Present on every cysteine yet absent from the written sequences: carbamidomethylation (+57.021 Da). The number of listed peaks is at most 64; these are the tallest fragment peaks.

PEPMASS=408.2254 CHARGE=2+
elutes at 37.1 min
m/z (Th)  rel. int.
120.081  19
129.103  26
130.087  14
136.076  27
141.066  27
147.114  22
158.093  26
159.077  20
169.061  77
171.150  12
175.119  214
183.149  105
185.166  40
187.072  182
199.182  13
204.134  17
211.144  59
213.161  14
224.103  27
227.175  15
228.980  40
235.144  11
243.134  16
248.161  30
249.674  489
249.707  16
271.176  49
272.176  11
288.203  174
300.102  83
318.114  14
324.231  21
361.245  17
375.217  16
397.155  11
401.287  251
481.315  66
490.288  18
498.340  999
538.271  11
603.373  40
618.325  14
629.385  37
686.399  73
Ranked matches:
1. EGMPLIR (confidence 0.99)
Calculated mass: 814.4371 Da | Mass error: -1.1 ppm | Explained intensity: 86% | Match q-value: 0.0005 | Observed mass: 814.436 Da | Residues whose order the peaks leave open: none
Matched peaks: 175.119 y1+, 288.203 y2+, 401.287 y3+, 498.340 y4+, 249.674 y4++, 629.385 y5+, 686.399 y6+, 187.072 b2+, 318.114 b3+, 158.093 y1-NH3+, 271.176 y2-NH3+, 481.315 y4-NH3+, 169.061 b2-H2O+, 300.102 b3-H2O+, 397.155 b4-H2O+, 159.077 a2+, 183.149 int(PL-CO), 199.182 int(LI-CO), 211.144 int(PL), 227.175 int(LI), 324.231 int(PLI)

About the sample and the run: Recorded for this sample: organism: Metallosphaera javensis; material: whole cells; treatment: none (host monoculture). Digestion: trypsin. MS2 spectra: HCD, acquired on Orbitrap Exploris 480.